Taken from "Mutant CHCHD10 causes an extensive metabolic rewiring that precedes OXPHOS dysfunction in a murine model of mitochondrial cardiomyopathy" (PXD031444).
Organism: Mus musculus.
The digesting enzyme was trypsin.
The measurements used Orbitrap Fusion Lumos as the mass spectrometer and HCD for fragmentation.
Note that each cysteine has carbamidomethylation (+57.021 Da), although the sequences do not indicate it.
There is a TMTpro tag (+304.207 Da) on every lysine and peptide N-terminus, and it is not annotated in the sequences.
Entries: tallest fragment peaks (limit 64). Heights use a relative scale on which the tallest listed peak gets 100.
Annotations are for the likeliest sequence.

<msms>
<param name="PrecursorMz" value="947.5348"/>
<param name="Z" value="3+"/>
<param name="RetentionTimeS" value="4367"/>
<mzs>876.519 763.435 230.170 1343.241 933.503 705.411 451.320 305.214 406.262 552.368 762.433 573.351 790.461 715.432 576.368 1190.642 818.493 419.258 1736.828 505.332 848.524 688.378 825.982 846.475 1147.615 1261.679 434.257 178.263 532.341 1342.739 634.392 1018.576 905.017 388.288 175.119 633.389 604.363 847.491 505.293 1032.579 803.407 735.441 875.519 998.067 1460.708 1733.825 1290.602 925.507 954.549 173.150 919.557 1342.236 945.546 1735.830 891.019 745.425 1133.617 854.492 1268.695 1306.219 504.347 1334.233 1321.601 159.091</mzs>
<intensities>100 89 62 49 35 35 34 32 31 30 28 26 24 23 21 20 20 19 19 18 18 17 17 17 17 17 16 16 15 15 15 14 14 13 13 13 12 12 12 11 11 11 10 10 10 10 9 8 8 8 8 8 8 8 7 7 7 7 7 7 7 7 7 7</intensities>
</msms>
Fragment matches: 305.21: tag ion, 406.26: b1, 451.32: y1, 505.33: b2, 552.37: y2, 576.37: b3, 633.39: int AEK, 705.41: b4, 715.43: y3, 762.43: int EAEK, 790.46: b9(2+), 818.49: b5, 825.98: b10(2+), 846.48: y4, 847.49: y10(2+), 854.49: b11(2+), 905.02: b12(2+), 933.50: y5, 945.55: b13-H2O(2+), 954.55: b13(2+), 998.07: b14(2+), 1018.58: b7, 1032.58: y6, 1133.62: y7, 1147.62: b8, 1190.64: y8, 1261.68: y9
Assignment: TVAELEAEKAGTVSMYTK 99%
Elemental formula: C107[13C]21H213N23[15N]6O39S | Precursor error: +0.1 ppm | Matched intensity: 43% | Bond coverage: 16 of 17 | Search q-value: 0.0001 | Protein's organism: Mus musculus | Precursor neutral mass: 2839.583 Da